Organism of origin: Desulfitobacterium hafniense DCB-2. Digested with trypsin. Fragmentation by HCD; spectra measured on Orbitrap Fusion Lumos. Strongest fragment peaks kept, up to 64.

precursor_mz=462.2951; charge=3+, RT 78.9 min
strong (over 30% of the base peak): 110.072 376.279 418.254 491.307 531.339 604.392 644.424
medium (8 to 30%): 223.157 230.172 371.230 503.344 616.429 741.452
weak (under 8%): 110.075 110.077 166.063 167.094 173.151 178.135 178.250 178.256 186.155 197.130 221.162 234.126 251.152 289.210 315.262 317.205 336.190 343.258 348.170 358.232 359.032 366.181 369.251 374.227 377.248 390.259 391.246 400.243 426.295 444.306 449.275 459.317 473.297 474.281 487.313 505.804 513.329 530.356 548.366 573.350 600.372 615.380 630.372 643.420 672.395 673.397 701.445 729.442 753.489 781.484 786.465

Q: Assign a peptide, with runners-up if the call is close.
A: (tmt)-STLLHLDK(tmt)
Confidence: confident
Runners-up: none close

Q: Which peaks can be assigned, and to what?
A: 110.072 imm(H) | 223.157 internal-LH-CO | 230.172 cleaved tag | 251.152 internal-LH | 289.210 a1 | 317.205 b1 | 366.181 internal-HLD | 371.230 y4^2 | 376.279 y1 | 390.259 a2 | 391.246 b5^2 | 400.243 b2-H2O | 418.254 b2 | 473.297 y2-H2O | 474.281 y2-NH3 | 491.307 y2 | 503.344 a3 | 513.329 b3-H2O | 531.339 b3 | 604.392 y3 | 616.429 a4 | 644.424 b4 | 741.452 y4 | 753.489 a5 | 781.484 b5

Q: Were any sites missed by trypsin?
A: Count: 0.

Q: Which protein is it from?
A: Uncharacterized protein (Dhaf_3093, B8G055), residues 335 to 342.

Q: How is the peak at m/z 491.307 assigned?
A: m/z 491.307 corresponds to y2, i.e. the last 2 residues (DK), charge 1+.

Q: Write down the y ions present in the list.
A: y1, y2, y3 and y4.